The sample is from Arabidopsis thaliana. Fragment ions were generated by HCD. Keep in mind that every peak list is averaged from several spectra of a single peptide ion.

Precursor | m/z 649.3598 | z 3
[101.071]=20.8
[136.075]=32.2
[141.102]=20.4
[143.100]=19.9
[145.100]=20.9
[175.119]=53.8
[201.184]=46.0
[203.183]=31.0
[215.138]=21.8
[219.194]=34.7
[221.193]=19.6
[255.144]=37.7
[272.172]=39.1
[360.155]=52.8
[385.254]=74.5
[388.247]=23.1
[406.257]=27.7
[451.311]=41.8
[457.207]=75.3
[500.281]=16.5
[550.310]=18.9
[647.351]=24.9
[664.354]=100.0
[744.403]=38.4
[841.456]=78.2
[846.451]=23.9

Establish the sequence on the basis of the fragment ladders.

Precursor at m/z 649.3598 and 3+, hence neutral mass 1945.058 Da.

With water plus a proton (19.018) as the starting point, the y ladder from the C-terminus reads:
y1 175.119: +156.101 = R
y2 272.172: +97.053 = P
y3 385.254: +113.082 = L/I
y4 500.281: +115.027 = D
y5 647.351: +147.070 = F
y6 744.403: +97.052 = P
y7 841.456: +97.053 = P
MH+ - last y ion: 1104.61 = an open gap

In the b series, reading runs from the N-terminus and begins at a proton (1.007):
b1 406.257: +405.250 = T with the terminal +304.21
b3 550.310: +144.053 = a gap (could be G + S, in either order)
b4 664.354: +114.044 = N

From b 664.354, y 841.456 and the neutral mass: 441.26 = an open gap

Reading, N- to C-terminus: (itraq8)-T<gap 144.053>N<gap 441.26>PPFDLPR (unresolved stretches are given as masses). L stands for leucine or isoleucine, which have the same mass.

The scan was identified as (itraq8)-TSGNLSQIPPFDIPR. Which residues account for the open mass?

144.053 Da is SG, whose residues add up to 144.053.
441.26 Da is LSQI, whose residues add up to 441.259.
Whole peptide: calculated 1945.058 Da, measured 1945.058.

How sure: secure
Fragment ions: 101.071 -> imm Q, 175.119 -> y1, 255.144 -> y2-NH3, 272.172 -> y2, 360.155 -> int PFD, 385.254 -> y3, 406.257 -> b1, 457.207 -> int PPFD, 500.281 -> y4, 550.310 -> b3, 647.351 -> y5, 664.354 -> b4, 744.403 -> y6, 841.456 -> y7, 846.451 -> b6-H2O